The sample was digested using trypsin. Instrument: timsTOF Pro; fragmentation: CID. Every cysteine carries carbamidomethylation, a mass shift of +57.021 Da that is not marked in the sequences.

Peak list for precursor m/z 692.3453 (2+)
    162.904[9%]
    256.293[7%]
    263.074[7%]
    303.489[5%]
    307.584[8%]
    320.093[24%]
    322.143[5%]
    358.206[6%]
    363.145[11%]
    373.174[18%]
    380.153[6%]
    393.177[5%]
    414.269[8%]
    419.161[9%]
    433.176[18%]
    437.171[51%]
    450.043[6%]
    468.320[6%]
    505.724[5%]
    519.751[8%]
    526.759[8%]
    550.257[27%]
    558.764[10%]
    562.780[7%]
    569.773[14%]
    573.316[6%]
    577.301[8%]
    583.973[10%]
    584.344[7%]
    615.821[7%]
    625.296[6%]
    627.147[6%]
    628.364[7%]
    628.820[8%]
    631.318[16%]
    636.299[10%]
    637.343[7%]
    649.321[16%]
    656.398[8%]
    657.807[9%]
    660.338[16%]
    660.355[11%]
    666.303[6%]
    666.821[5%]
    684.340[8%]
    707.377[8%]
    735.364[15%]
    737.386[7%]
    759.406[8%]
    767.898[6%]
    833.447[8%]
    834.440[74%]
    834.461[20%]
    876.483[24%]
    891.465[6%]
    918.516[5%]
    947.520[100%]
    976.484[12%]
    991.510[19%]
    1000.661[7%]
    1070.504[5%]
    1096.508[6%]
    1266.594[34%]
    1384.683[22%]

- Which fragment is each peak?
  320.093 int(GM(ox)D) | 373.174 y4-CH4SO | 380.153 y3 | 393.177 b4 | 419.161 y4-H2O | 433.176 int(IGM(ox)D) | 437.171 y4 | 550.257 y5 | 625.296 b12-NH3 2+ | 631.318 y6-H2O | 636.299 b6 | 649.321 y6 | 707.377 a7 | 735.364 b7 | 834.440 b8 | 876.483 y8 | 947.520 b9 | 991.510 y9 | 1266.594 b12

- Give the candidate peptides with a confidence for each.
  AGYTDKVVIGM(ox)DV
ID confidence: confident, 99%
Also possible: none found

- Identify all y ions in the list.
  y3, y4, y5, y6, y8 and y9.

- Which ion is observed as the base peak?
  The signal at m/z 947.520 corresponds to b9, namely the first 9 residues (AGYTDKVVI), charge 1+.

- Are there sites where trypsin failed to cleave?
  Yes; the enzyme missed 1, after K6.

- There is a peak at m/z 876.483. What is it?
  m/z 876.483 represents y8, namely the last 8 residues (KVVIGMDV), charge 1+.